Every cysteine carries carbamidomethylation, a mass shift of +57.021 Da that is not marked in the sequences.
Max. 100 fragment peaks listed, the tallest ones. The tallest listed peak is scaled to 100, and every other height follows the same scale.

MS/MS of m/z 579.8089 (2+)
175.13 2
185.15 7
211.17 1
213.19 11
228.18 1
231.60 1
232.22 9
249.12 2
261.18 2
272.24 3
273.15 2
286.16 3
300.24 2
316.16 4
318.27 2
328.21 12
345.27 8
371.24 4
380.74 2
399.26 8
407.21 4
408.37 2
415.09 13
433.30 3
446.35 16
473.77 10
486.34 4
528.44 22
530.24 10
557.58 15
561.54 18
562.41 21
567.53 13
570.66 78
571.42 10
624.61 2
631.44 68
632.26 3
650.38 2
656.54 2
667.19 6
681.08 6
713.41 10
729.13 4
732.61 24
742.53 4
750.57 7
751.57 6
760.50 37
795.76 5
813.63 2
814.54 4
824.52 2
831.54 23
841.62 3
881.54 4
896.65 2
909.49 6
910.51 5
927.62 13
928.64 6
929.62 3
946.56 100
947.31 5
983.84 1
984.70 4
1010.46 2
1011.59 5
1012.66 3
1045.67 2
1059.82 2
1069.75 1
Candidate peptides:
  VIDAEGQTLGR (near certain)
Mods: none; Elemental formula: C48H83N15O18; Theoretical neutral mass: 1157.6041 Da; Precursor error: -0.7 ppm; Intensity explained: 67%; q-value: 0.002; Protein match: Large ribosomal subunit protein uL13 (rplM, A6QJ60); Stretches of unproven order: G6-Q7
Annotated peaks: 175.13 y1, 232.22 y2, 345.27 y3, 446.35 y4, 631.44 y6, 760.50 y7, 380.74 y7^2, 831.54 y8, 946.56 y9, 473.77 y9^2, 530.24 y10^2, 213.19 b2, 328.21 b3, 399.26 b4, 528.44 b5, 713.41 b7, 927.62 b9, 984.70 b10, 742.53 y7-H2O, 909.49 b9-H2O, 185.15 a2, 300.24 a3, 371.24 a4, 570.66 p-H2O^2, 632.26 y6+i, 928.64 b9+i

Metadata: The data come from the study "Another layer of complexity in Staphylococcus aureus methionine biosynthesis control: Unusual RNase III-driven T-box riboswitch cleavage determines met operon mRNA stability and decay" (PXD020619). This one is from Staphylococcus aureus subsp. aureus str. Newman. Experimental condition: strain: Newman; material: cells; medium: chemically defined medium without methionine; treatment: methionine addition after methionine deprivation; dose: 10 mM methionine. Peptides were produced with trypsin as the protease. Fragment m/z values are accurate only to about 0.5.